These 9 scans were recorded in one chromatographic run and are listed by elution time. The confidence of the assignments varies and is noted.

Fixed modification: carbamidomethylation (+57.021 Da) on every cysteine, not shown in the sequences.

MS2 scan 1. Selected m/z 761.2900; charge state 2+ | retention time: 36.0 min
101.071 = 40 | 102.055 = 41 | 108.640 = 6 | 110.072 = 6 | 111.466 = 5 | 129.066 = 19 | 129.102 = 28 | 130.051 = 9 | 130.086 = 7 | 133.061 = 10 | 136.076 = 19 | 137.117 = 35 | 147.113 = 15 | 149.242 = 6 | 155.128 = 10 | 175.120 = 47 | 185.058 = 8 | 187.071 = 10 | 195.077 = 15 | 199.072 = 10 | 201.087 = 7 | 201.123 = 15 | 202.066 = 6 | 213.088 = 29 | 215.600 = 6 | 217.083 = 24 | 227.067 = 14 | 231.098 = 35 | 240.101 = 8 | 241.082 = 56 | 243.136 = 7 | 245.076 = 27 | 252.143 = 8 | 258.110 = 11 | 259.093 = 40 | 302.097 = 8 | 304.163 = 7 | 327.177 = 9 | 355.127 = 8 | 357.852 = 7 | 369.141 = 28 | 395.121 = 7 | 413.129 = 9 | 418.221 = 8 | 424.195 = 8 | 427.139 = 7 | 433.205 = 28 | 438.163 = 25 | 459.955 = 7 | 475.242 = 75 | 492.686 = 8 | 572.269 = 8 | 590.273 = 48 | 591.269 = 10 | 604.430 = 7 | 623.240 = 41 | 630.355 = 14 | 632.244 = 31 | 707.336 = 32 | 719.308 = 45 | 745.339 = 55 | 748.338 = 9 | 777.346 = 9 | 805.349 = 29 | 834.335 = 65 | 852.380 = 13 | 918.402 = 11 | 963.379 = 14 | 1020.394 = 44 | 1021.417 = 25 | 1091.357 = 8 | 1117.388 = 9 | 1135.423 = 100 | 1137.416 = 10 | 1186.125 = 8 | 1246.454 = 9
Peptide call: EEQN(+0.98)GEDEDGGWR [0.99]
Modifications: deamidation on N4
Backbone bonds with an ion: 10 of 12
Source protein: GRB10-interacting GYF protein 2 (GIGYF2, Q6Y7W6)
Organism: Homo sapiens
Peak assignments: 101.071 [immonium Q], 102.055 [a1], 175.120 [y1], 187.071 [GE internal], 217.083 [ED-CO internal], 227.067 [ED-H2O internal], 231.098 [a2], 241.082 [b2-H2O], 245.076 [ED internal], 258.110 [EQ internal], 259.093 [b2], 302.097 [N(+0.98)GE internal], 369.141 [b3-H2O], 418.221 [y3], 475.242 [y4], 590.273 [y5], 623.240 [y11-H2O(2+)], 632.244 [y11(2+)], 719.308 [y6], 834.335 [y7], 963.379 [y8], 1020.394 [y9], 1135.423 [y10], 1246.454 [y11-NH3]

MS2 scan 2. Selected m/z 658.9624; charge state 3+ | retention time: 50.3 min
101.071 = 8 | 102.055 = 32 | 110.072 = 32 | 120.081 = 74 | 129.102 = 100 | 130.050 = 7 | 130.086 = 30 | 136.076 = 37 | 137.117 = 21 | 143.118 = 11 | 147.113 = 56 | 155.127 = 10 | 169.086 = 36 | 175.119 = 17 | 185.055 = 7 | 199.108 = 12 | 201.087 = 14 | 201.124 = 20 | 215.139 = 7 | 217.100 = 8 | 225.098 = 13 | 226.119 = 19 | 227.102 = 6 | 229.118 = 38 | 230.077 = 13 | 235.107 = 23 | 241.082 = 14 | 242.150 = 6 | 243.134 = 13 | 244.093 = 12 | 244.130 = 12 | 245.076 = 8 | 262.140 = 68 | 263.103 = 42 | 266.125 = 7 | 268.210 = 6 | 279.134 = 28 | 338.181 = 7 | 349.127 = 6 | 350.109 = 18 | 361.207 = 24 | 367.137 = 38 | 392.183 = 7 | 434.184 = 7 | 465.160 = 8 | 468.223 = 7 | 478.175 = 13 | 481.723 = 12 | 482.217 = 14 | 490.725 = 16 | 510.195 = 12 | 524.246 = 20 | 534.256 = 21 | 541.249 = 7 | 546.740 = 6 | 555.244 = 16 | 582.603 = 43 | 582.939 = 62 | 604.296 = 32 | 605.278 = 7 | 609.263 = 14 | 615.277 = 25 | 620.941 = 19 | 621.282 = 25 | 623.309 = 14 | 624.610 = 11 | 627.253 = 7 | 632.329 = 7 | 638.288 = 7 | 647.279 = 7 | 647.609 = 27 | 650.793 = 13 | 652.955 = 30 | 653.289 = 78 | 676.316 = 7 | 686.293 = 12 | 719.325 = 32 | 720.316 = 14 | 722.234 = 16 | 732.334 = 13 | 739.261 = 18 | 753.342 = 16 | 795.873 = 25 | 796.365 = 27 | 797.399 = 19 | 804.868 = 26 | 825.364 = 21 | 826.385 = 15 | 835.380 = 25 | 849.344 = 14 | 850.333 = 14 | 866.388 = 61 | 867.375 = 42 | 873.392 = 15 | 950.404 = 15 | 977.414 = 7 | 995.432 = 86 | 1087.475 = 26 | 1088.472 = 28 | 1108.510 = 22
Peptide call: NN(+0.98)HQEDKIEFDNEVDK [0.75]; N(+0.98)NHQEDKIEFDNEVDK [0.25]
Source protein: Receptor-type tyrosine-protein phosphatase C (PTPRC, P08575)
Organism: Homo sapiens
Peak assignments (top candidate): 101.071 [immonium Q], 102.055 [immonium E], 110.072 [immonium H], 120.081 [immonium F], 129.102 [y1-H2O], 130.086 [y1-NH3], 147.113 [y1], 201.124 [EV-CO internal], 215.139 [IE-CO internal], 229.118 [EV internal], 230.077 [b2], 235.107 [FD-CO internal], 243.134 [IE internal], 244.093 [NE internal], 244.130 [y2-H2O], 245.076 [ED internal], 262.140 [y2], 263.103 [FD internal], 266.125 [HQ internal], 349.127 [b3-H2O], 350.109 [b3-NH3], 361.207 [y3], 367.137 [b3], 434.184 [b7(2+)], 478.175 [b4-NH3], 481.723 [b8-H2O(2+)], 482.217 [b8-NH3(2+)], 490.725 [b8(2+)], 510.195 [N(+0.98)HQE internal], 546.740 [b9-NH3(2+)], 555.244 [b9(2+)], 582.603 [y14(3+)], 582.939 [y14(3+) 13C], 604.296 [y5], 620.941 [y15(3+)], 652.955 [parent-H2O(3+)], 653.289 [parent-NH3(3+)], 676.316 [y11(2+)], 686.293 [b11(2+)], 719.325 [y6], 722.234 [b6-NH3], 732.334 [y12-NH3(2+)], 739.261 [b6], 795.873 [y13-H2O(2+)], 796.365 [y13-NH3(2+)], 804.868 [y13(2+)], 849.344 [b7-H2O], 850.333 [b7-NH3], 866.388 [y7], 873.392 [y14(2+)], 977.414 [y8-H2O], 995.432 [y8], 1108.510 [y9]

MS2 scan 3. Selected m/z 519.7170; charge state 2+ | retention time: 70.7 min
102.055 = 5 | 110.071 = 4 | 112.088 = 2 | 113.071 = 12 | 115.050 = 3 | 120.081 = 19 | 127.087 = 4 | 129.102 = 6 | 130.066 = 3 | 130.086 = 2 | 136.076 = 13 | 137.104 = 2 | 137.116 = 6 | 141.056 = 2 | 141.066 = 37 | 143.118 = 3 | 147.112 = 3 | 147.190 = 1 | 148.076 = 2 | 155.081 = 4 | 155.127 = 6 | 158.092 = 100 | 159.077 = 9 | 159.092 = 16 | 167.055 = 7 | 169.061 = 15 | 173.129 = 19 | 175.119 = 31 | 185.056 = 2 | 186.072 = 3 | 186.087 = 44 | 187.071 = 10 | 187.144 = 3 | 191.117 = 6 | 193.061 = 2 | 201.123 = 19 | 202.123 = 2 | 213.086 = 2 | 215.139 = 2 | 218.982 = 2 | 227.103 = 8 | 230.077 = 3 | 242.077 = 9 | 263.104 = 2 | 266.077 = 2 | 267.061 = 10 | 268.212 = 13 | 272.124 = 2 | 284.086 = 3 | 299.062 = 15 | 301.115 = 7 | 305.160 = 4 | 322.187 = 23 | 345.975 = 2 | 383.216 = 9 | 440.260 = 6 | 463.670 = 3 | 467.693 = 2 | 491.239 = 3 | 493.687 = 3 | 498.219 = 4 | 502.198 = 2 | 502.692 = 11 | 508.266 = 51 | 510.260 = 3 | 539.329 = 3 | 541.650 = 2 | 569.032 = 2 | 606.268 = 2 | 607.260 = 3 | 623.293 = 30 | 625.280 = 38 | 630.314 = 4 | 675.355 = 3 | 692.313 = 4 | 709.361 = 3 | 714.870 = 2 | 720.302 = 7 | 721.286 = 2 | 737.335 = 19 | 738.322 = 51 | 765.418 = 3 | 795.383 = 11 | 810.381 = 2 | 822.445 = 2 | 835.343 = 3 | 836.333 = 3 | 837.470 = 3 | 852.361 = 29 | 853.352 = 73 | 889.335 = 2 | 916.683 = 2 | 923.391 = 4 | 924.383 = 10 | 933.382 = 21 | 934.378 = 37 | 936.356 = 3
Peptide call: NADN(+0.98)DWFR [0.99]
Modifications: deamidation on N4
Backbone bonds with an ion: 7 of 7
Source protein: Ubiquitin-fold modifier-conjugating enzyme 1 (UFC1, Q9Y3C8)
Organism: Homo sapiens
Peak assignments: 112.088 [immonium R-NH3], 120.081 [immonium F], 158.092 [a2], 159.077 [AD-CO internal], 159.092 [immonium W], 169.061 [b2-NH3], 175.119 [y1], 186.087 [b2], 187.071 [AD internal], 284.086 [b3-NH3], 301.115 [b3], 305.160 [y2-NH3], 322.187 [y2], 491.239 [y3-NH3], 508.266 [y3], 606.268 [y4-NH3], 623.293 [y4], 738.322 [y5], 835.343 [y6-H2O], 853.352 [y6], 924.383 [y7]

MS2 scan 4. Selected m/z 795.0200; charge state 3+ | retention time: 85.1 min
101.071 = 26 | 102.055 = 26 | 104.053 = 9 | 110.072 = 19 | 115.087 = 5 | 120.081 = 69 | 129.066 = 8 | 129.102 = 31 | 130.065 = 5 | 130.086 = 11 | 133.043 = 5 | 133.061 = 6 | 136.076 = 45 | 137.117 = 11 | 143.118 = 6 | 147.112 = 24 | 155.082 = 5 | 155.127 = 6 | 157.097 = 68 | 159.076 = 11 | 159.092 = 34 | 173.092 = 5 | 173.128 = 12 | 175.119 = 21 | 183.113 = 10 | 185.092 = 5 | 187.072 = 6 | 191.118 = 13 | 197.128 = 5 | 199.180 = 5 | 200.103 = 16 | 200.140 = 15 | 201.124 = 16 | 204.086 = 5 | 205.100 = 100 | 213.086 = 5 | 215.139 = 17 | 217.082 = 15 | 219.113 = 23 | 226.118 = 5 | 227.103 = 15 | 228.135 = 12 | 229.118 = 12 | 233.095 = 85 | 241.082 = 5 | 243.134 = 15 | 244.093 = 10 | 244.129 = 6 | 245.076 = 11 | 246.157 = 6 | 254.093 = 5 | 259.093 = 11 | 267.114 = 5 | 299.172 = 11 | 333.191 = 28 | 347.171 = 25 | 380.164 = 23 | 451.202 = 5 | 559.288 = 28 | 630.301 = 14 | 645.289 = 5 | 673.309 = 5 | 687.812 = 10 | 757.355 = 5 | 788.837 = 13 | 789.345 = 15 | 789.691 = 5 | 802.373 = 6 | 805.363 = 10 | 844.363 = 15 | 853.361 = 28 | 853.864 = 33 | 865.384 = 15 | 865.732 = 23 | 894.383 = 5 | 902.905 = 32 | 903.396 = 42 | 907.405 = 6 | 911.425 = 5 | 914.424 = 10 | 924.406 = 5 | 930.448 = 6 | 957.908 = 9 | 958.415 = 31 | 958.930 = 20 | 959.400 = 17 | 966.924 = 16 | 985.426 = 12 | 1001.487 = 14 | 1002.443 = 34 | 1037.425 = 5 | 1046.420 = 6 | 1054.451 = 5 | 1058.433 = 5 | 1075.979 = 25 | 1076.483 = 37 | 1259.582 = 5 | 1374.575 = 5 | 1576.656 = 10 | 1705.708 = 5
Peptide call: TMFAQVESDDEEAKNEPEWK [0.99]
Modifications: none
Backbone bonds with an ion: 13 of 19
Source protein: WD repeat-containing protein 70 (WDR70, Q9NW82)
Organism: Homo sapiens
Peak assignments: 101.071 [immonium Q], 102.055 [immonium E], 104.053 [immonium M], 120.081 [immonium F], 129.102 [y1-H2O], 130.086 [y1-NH3], 147.112 [y1], 159.092 [immonium W], 191.118 [FA-CO internal], 200.103 [AQ internal], 200.140 [AK internal], 201.124 [VE-CO internal], 205.100 [a2], 217.082 [ES internal], 219.113 [FA internal], 227.103 [EP internal], 228.135 [QV internal], 229.118 [VE internal], 233.095 [b2], 241.082 [EE-H2O internal], 244.093 [NE internal], 245.076 [DE internal], 259.093 [EE internal], 299.172 [AQV internal], 333.191 [y2], 347.171 [FAQ internal], 380.164 [b3], 451.202 [b4], 559.288 [y4], 630.301 [y10(2+)], 687.812 [y11(2+)], 788.837 [y13(2+)], 789.345 [parent-NH3(3+)], 802.373 [y6], 844.363 [y14-H2O(2+)], 853.361 [y14(2+)], 853.864 [y14(2+) 13C], 894.383 [y15-NH3(2+)], 902.905 [y15(2+)], 957.908 [y16-H2O(2+)], 958.415 [y16-NH3(2+)], 966.924 [y16(2+)], 1001.487 [y8], 1002.443 [y17(2+)], 1075.979 [y18(2+)], 1076.483 [y18(2+) 13C], 1259.582 [y10], 1576.656 [y13], 1705.708 [y14]

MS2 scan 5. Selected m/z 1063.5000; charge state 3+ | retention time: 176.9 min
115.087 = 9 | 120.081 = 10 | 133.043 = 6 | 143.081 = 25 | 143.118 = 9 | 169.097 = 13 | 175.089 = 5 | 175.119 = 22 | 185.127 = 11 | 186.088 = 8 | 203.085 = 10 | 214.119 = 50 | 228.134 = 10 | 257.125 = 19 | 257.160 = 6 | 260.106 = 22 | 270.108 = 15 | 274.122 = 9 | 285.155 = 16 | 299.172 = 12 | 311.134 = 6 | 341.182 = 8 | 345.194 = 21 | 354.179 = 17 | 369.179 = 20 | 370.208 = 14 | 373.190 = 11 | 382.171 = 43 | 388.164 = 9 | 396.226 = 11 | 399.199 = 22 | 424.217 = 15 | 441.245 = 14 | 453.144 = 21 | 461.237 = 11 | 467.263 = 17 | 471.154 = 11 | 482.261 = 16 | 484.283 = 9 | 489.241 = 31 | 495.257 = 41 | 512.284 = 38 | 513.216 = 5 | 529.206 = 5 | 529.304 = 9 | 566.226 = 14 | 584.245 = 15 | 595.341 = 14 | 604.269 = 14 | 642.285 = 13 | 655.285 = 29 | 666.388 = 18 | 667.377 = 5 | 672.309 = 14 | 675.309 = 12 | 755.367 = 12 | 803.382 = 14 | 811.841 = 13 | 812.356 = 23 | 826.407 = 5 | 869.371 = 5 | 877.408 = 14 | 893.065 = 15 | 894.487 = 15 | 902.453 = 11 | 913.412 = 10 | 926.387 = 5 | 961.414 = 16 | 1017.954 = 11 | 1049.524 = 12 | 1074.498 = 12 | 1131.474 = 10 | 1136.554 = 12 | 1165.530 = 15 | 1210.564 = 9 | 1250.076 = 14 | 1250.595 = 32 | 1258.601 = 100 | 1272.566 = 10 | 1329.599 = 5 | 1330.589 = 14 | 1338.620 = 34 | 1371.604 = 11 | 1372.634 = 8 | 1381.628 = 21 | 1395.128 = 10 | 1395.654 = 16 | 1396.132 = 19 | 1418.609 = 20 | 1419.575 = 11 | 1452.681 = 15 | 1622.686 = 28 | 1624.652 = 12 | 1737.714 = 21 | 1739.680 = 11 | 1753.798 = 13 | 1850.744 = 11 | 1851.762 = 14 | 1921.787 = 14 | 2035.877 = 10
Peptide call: AAAANLCPGDVILAIDGFGTESMTHADAQDR isolated at M+1 [0.90]
Modifications: only the fixed ones
Backbone bonds with an ion: 19 of 30
Source protein: PDZ and LIM domain protein 3 (PDLIM3, Q53GG5)
Organism: Homo sapiens
Peak assignments: 115.087 [a2], 120.081 [immonium F], 133.043 [immonium C(cam)], 143.081 [b2], 175.119 [y1], 185.127 [LA internal], 186.088 [AN internal], 214.119 [b3], 228.134 [NL internal], 257.125 [AAN internal], 257.160 [a4], 270.108 [PGD internal], 274.122 [LC internal], 285.155 [b4], 299.172 [ANL internal], 369.179 [PGDV internal], 370.208 [AANL internal], 382.171 [b5-NH3], 388.164 [NLC internal], 399.199 [b5], 482.261 [PGDVI internal], 489.241 [y4], 495.257 [b6-NH3], 512.284 [b6], 595.341 [PGDVIL internal], 604.269 [y5], 655.285 [b7-NH3], 672.309 [b7], 675.309 [y6], 811.841 [y15(2+)], 812.356 [y7], 869.371 [y16(2+)], 913.412 [y8], 961.414 [y18(2+)], 1017.954 [y19(2+)], 1074.498 [y20(2+)], 1131.474 [y10], 1136.554 [b12-NH3], 1250.076 [y24-NH3(2+)], 1258.601 [y24(2+)], 1329.599 [y25-H2O(2+)], 1338.620 [y25(2+)], 1395.128 [y26(2+)], 1418.609 [y13], 1622.686 [y15], 1737.714 [y16]

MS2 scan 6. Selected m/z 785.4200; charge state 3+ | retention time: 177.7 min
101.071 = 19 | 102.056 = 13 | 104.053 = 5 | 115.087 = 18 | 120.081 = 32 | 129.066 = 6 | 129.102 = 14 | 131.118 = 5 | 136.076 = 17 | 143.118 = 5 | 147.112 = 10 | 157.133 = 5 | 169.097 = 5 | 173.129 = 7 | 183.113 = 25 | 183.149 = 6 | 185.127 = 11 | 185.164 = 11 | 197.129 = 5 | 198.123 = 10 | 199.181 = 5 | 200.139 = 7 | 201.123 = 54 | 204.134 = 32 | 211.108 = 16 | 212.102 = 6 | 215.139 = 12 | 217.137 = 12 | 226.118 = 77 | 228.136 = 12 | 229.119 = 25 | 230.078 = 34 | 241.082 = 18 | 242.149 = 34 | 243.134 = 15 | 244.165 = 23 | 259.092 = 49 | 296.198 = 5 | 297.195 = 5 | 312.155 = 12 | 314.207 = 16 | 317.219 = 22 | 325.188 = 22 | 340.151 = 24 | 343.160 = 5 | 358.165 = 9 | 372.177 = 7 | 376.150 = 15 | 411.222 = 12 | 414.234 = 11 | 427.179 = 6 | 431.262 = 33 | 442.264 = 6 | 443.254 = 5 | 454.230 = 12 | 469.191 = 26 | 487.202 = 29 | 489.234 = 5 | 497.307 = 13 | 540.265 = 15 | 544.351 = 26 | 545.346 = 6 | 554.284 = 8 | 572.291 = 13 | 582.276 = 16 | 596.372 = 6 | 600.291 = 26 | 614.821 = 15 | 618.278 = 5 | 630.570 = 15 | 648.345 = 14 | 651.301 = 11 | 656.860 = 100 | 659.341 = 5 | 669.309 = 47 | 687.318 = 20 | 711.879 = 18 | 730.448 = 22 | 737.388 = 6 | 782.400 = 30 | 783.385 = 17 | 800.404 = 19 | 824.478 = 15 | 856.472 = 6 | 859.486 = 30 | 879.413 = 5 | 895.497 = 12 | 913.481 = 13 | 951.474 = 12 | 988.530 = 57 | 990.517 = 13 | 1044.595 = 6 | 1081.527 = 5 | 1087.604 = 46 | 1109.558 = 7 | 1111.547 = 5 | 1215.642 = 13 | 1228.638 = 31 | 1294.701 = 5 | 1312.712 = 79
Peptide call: EVEEISLLQPQVEESVLNLGK isolated at M+1 [0.75]; EVEEISLLQ(+0.98)PQVEESVLNLGK [0.15]
Source protein: Nucleolar protein 56 (NOP56, O00567)
Organism: Homo sapiens
Peak assignments (top candidate): 101.071 [immonium Q], 102.056 [a1], 129.102 [y1-H2O], 147.112 [y1], 198.123 [QP-CO internal], 200.139 [QV-CO internal], 201.123 [a2], 204.134 [y2], 211.108 [b2-H2O], 215.139 [EI-CO internal], 226.118 [QP internal], 228.136 [QV internal], 229.119 [b2], 241.082 [EE-H2O internal], 242.149 [LQ internal], 243.134 [EI internal], 259.092 [EE internal], 296.198 [ISL-H2O internal], 314.207 [ISL internal], 317.219 [y3], 325.188 [PQV internal], 340.151 [b3-H2O], 358.165 [b3], 372.177 [EEI internal], 414.234 [y4-NH3], 431.262 [y4], 442.264 [SLLQ internal], 443.254 [EISL internal], 454.230 [PQVE internal], 469.191 [b4-H2O], 487.202 [b4], 544.351 [y5], 572.291 [a5], 582.276 [b5-H2O], 600.291 [b5], 648.345 [y12-NH3(2+)], 656.860 [y12(2+)], 669.309 [b6-H2O], 687.318 [b6], 711.879 [y13-H2O(2+)], 730.448 [y7], 782.400 [b7-H2O], 800.404 [b7], 859.486 [y8], 913.481 [b8], 988.530 [y9], 1087.604 [y10], 1215.642 [y11], 1294.701 [y12-H2O], 1312.712 [y12]

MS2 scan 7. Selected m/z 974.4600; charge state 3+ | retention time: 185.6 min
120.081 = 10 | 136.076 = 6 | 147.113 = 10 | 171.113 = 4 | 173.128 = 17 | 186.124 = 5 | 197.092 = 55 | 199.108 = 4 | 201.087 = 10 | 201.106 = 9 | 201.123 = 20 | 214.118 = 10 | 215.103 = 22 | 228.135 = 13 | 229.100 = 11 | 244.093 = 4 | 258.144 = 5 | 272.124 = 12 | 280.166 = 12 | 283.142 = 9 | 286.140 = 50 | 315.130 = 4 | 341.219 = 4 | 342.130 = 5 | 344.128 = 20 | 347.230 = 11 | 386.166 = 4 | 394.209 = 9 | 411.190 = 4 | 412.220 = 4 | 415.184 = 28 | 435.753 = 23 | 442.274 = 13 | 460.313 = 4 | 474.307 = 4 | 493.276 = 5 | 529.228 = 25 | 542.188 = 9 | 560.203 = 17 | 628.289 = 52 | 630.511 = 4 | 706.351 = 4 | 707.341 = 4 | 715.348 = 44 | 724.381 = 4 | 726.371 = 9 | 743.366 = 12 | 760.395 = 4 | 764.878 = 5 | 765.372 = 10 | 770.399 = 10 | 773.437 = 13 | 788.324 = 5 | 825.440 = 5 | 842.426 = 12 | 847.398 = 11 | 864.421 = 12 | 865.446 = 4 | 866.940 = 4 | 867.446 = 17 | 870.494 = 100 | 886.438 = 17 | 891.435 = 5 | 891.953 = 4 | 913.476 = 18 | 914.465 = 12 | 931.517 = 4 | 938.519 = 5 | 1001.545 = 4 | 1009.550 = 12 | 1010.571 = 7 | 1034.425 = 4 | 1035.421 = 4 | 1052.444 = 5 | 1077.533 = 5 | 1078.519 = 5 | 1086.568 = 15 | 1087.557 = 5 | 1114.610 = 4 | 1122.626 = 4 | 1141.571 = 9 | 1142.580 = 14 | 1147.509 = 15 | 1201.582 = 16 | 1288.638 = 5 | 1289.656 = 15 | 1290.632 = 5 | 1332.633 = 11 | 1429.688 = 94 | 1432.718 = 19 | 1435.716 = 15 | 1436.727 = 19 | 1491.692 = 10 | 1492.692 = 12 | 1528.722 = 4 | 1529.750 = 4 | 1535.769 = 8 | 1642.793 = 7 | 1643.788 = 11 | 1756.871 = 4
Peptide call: (+43.01)-TAAENVCYTLINVPMDSEPPSEISLK [0.90]
Modifications: carbamylation on the N-terminus
Backbone bonds with an ion: 11 of 25
Source protein: Coatomer subunit beta (COPB1, P53618)
Organism: Homo sapiens
Peak assignments: 136.076 [immonium Y], 147.113 [y1], 272.124 [AAE internal], 315.130 [AEN internal], 341.219 [LIN internal], 344.128 [PMD internal], 347.230 [y3], 386.166 [AAEN internal], 411.190 [SEPP internal], 435.753 [y8(2+)], 460.313 [y4], 560.203 [PMDSE internal], 706.351 [y13-H2O(2+)], 715.348 [y13(2+)], 764.878 [y14(2+)], 773.437 [y7], 870.494 [y8], 1035.421 [b9-H2O], 1086.568 [y10], 1201.582 [y11], 1332.633 [y12], 1429.688 [y13], 1642.793 [y15], 1643.788 [y15 13C]

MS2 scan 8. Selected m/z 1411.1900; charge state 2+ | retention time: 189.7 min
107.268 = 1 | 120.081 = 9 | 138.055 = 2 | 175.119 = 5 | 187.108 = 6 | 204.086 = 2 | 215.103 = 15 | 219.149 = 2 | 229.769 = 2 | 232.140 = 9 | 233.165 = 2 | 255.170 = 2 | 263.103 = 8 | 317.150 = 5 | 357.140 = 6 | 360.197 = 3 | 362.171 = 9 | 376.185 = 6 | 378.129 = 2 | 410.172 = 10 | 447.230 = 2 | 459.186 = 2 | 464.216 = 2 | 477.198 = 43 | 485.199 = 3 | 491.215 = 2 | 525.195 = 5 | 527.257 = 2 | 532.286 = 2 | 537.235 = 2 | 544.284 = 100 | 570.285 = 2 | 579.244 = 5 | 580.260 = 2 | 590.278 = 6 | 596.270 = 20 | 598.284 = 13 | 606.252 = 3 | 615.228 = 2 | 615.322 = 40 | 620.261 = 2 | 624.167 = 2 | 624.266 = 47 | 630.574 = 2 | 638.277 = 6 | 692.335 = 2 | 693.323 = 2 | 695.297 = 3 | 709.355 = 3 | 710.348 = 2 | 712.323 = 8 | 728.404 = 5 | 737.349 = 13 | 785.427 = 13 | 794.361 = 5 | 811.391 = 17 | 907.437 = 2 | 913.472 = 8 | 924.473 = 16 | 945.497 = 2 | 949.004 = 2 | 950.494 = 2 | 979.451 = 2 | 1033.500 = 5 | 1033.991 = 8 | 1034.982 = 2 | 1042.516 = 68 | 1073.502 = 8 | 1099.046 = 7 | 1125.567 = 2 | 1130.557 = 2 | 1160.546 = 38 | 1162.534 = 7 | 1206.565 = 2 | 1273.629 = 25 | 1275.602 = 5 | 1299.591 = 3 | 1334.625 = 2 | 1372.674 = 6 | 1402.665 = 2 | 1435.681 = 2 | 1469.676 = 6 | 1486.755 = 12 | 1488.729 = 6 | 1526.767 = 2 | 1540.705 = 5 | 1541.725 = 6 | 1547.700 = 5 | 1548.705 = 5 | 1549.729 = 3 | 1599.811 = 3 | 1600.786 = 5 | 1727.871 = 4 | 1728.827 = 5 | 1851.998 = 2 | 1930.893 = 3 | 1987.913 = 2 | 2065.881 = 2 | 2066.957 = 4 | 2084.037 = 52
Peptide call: DVFDFIPGSDQLNVISCQGLAPSQGR isolated at M+1 [0.90]
Modifications: only the fixed ones
Backbone bonds with an ion: 19 of 25
Source protein: Collagen alpha-1(VI) chain (COL6A1, P12109)
Organism: Homo sapiens
Peak assignments: 120.081 [immonium F], 175.119 [y1], 187.108 [a2], 215.103 [b2], 232.140 [y2], 263.103 [FD internal], 357.140 [PGSD internal], 360.197 [y3], 362.171 [b3], 376.185 [DFI internal], 410.172 [FDF internal], 447.230 [y4], 459.186 [b4-H2O], 477.198 [b4], 485.199 [PGSDQ internal], 527.257 [y5-NH3], 544.284 [y5], 596.270 [a5], 598.284 [PGSDQL internal], 606.252 [b5-H2O], 615.322 [y6], 624.266 [b5], 709.355 [a6], 728.404 [y7], 737.349 [b6], 785.427 [y8], 1033.500 [y20-H2O(2+)], 1033.991 [y20-NH3(2+)], 1042.516 [y20(2+)], 1073.502 [y10], 1099.046 [y21(2+)], 1160.546 [y11], 1273.629 [y12], 1334.625 [b12], 1486.755 [y14], 1599.811 [y15], 1727.871 [y16], 2084.037 [y20]

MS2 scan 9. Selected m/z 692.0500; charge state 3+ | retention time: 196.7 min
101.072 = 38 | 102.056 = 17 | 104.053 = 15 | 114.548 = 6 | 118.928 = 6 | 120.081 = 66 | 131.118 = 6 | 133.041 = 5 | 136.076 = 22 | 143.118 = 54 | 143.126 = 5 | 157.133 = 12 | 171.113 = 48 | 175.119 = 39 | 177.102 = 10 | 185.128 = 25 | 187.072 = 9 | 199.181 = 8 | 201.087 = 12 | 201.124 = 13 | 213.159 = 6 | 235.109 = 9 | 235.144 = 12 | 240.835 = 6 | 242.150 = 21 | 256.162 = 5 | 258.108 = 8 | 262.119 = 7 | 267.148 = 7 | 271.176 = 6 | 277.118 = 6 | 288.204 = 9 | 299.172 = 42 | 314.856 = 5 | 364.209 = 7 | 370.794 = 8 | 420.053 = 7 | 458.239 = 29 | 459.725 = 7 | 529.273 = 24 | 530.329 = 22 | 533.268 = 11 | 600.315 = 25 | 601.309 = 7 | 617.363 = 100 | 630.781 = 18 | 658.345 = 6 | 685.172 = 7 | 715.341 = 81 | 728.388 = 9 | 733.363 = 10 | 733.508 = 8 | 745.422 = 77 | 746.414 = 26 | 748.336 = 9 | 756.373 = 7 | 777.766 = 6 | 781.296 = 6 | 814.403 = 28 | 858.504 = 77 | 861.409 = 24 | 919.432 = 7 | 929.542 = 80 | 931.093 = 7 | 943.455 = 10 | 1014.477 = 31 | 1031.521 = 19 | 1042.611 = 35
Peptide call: GLQYAAQEGLLALQSELLR isolated at M+1 [0.90]
Modifications: none
Backbone bonds with an ion: 12 of 18
Source protein: Lipopolysaccharide-binding protein (LBP, P18428)
Organism: Homo sapiens
Peak assignments: 101.072 [immonium Q], 102.056 [immonium E], 136.076 [immonium Y], 143.118 [a2], 157.133 [LA-CO internal], 171.113 [b2], 175.119 [y1], 185.128 [LA internal], 187.072 [EG internal], 235.109 [YA internal], 242.150 [LQ internal], 258.108 [QE internal], 271.176 [a3], 288.204 [y2], 299.172 [b3], 364.209 [y6-H2O(2+)], 530.329 [y4], 533.268 [b5], 617.363 [y5], 715.341 [b7-NH3], 728.388 [y6-NH3], 745.422 [y6], 858.504 [y7], 861.409 [b8], 929.542 [y8], 1031.521 [b10]

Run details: The sample under study is from Homo sapiens. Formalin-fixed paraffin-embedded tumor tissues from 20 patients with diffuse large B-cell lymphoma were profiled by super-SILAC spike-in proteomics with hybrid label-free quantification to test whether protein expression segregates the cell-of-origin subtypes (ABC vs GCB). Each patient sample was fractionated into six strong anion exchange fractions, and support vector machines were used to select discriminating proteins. Sample details: material: formalin-fixed paraffin-embedded tumor tissue; clinical group: diffuse large B-cell lymphoma; mixed: patient tumor and super-SILAC cell line standard; extract: tryptic peptides, strong anion exchange fractionation. Proteins were cut into peptides with trypsin. Fragmentation technique: HCD.